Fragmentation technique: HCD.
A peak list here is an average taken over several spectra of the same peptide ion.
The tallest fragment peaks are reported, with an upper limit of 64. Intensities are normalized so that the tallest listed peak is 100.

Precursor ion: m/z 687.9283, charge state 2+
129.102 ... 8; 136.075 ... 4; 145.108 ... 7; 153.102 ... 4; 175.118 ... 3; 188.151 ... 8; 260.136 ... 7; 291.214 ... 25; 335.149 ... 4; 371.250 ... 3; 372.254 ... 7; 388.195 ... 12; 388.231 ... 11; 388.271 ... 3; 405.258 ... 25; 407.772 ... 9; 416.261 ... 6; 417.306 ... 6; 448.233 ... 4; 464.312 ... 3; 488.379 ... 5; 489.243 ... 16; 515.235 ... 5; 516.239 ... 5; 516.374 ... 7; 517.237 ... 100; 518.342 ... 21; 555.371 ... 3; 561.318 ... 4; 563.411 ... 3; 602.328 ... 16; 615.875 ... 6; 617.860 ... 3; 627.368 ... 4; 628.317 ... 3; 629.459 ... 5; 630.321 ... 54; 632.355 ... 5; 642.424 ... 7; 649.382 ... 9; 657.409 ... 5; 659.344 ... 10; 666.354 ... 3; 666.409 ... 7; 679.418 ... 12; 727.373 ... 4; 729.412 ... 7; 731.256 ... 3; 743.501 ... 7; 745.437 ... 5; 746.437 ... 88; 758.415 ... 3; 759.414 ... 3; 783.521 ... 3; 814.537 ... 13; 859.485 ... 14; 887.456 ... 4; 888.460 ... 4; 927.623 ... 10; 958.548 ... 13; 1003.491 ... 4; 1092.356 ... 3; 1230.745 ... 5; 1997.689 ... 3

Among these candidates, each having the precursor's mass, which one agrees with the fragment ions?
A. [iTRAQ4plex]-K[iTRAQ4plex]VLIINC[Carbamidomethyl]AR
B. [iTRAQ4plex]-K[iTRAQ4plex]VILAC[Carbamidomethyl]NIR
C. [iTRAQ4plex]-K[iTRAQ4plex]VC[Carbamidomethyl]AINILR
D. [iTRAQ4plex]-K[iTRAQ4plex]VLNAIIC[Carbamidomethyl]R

Best fit: D

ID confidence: 99%
Peaks accounted for: y7 = 859.485, y8 = 958.548, b5 = 814.537, p-NH3++ = 679.418, b6 = 927.623, b5++ = 407.772, b2 = 516.374, b4 = 743.501, intact tag = 145.108, b4++ = 372.254, b1 = 417.306, a2 = 488.379, b3 = 629.459, y5 = 632.355, y4 = 561.318, y2 = 335.149, y3 = 448.233, y1 = 175.118, b6++ = 464.312